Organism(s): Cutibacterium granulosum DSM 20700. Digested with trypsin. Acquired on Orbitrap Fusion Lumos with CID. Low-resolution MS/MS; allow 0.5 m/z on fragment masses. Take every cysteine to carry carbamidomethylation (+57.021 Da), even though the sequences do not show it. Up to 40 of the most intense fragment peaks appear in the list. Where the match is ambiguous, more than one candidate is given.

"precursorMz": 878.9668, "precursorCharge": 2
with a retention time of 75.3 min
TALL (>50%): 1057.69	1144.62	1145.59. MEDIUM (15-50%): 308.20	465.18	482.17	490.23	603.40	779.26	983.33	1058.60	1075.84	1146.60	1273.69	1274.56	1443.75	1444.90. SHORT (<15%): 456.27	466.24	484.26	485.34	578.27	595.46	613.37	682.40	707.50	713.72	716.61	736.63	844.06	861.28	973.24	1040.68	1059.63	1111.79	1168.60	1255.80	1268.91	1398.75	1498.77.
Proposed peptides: {"LSIGLESPEDIIDDLK": "firm, 99%"}
Modified residues: none; Chemical formula: C77H129N17O29; Calculated monoisotopic mass: 1755.9142 Da; Error: +2.8 ppm; Order not fixed by the main ion series: L1-S2, G4-L5, P8-D10, D13-K16
Identified fragments:
mz,ion
1144.62,y10
1145.59,y10 M+1
1057.69,y9
1273.69,y11
779.26,y14^2
1058.60,y9 M+1
1443.75,y13
490.23,y4
1274.56,y11 M+1
1444.90,y13 M+1
603.40,y5
613.37,b6
682.40,b7-H2O
484.26,b5
716.61,y6
595.46,b6-H2O
456.27,a5